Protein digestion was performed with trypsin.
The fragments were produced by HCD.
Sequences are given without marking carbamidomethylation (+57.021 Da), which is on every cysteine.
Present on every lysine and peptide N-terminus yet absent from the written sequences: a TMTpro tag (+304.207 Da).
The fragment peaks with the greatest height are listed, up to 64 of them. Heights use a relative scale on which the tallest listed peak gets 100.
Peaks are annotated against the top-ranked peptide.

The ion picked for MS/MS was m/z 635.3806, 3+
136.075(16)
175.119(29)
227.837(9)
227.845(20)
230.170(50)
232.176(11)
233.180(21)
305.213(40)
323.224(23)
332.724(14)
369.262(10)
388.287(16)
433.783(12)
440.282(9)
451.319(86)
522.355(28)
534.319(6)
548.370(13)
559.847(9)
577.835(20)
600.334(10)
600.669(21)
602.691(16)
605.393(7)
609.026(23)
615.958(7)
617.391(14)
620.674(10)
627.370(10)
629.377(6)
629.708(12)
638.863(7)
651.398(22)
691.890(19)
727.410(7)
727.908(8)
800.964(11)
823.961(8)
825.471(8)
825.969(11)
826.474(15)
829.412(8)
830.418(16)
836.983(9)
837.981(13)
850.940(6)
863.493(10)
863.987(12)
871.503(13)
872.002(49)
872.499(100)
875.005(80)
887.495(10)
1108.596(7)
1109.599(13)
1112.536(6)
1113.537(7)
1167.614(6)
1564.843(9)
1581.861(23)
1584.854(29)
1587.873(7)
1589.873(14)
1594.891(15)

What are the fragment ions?
451.32,y(1)
305.21,intact tag
522.36,y(2)
651.40,y(3)
577.84,b(5)++
691.89,b(7)++
629.71,parent-NH3+++
433.78,b(2)++
627.37,b(6)++
369.26,b(1)++
727.91,b(8)++ 13C
727.41,b(8)++
629.38,parent-H2O+++
534.32,b(4)++
1167.61,y(8)

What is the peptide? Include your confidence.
{"KENSSVEAK": "99%"}

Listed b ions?
b1, b2, b4, b5, b6, b7 and b8.

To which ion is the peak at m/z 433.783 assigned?
Identity of m/z 433.783: b(2)++ - the first 2 residues (KE), charge 2+.

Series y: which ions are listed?
y1, y2, y3 and y8.